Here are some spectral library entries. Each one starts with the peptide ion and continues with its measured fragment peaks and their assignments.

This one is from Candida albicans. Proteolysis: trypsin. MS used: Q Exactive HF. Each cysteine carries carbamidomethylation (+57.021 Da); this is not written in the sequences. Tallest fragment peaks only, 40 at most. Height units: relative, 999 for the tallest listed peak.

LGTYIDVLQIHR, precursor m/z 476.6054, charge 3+
136.076 425 imm Y
143.118 86 a2
171.113 183 b2
175.119 301 y1
237.123 341 int TY-CO
249.159 223
250.017 133
250.105 187
265.118 156 int TY
276.134 89
304.129 331 int GTY-H2O
312.177 331 y2
322.139 96 int GTY
328.186 83 int IDV
333.705 87 y5²⁺
376.211 91
383.240 113 y6²⁺
389.218 103
392.181 138 int YID
417.212 71 b4-H2O
419.103 104
422.217 98
425.261 441 y3
440.753 129 y7²⁺
497.295 255 y8²⁺
532.239 79
536.292 130 y4-NH3
553.320 762 y4
578.826 136 y9²⁺
631.309 97
641.302 87
645.323 118 b6-H2O
648.855 130 y11-H2O²⁺
649.366 70
657.860 102 y11²⁺
666.403 665 y5
744.391 185 b7-H2O
765.471 328 y6
880.498 999 y7
993.582 360 y8
Estimated confidence: near certain, 99%

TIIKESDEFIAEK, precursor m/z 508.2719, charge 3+
120.081 191 imm F
129.102 999 y1-H2O
136.075 218
147.112 193 y1
174.160 239
175.118 141
185.164 96
187.143 933 a2
199.180 77
215.138 233 b2
242.185 83 int IK
258.144 97 y2-H2O
276.155 88 y2
281.221 94
288.202 77
320.231 97
337.164 88
347.191 243 y3
365.158 131
371.228 88 int IKE
383.169 228
405.226 75
411.165 98
460.275 102 y4
470.296 72
472.776 138
498.773 181
499.277 209
516.312 85
534.270 141
598.294 248 y10²⁺
607.343 94 y5
645.355 93
654.835 271 y11²⁺
663.309 140
696.391 107
715.335 145
758.436 134
938.442 113 y8
1067.484 323 y9
Estimated confidence: near certain, 99%

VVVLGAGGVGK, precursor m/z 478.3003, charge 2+
120.081 74
129.102 507 y1-H2O
133.043 75
136.075 226
147.112 92 y1
162.022 62
171.149 847 a2
174.160 118
175.119 78
179.048 342
185.164 170 int VL-CO
199.144 828 b2
204.134 137 y2
213.159 109 int VL
292.132 112
298.212 272 b3
417.244 154 y5
421.740 82
427.265 79
433.759 137
442.764 104
455.260 70
488.282 75 y6
531.288 69
545.303 907 y7
567.287 200
634.365 62
644.372 65
658.386 694 y8
662.360 249
711.369 80
727.407 100
745.419 76
747.449 130
755.401 197
756.419 130
757.455 999 y9
775.443 87
776.445 90
856.522 68 y10
Estimated confidence: near certain, 99%

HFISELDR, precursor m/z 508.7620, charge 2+
120.081 75 imm F
129.102 181
131.118 46
136.076 46
138.066 47
147.112 35
157.133 76
174.160 49
175.119 311 y1
187.107 81
199.180 681
212.118 80
227.175 348
233.164 38
242.149 103
257.139 500 a2
285.134 618 b2
337.164 59
365.159 103
380.207 165 b3-H2O
383.170 155
398.218 75 b3
402.141 53
403.229 64 y3
411.165 60
442.276 41
451.195 36
472.774 39
499.753 59 precursor-H2O²⁺
530.236 51
548.249 929
619.303 350 y5
658.297 73
659.279 138
676.306 75
732.387 999 y6
789.390 657
842.405 51 b7
879.455 876 y7
902.476 107
Estimated confidence: near certain, 99%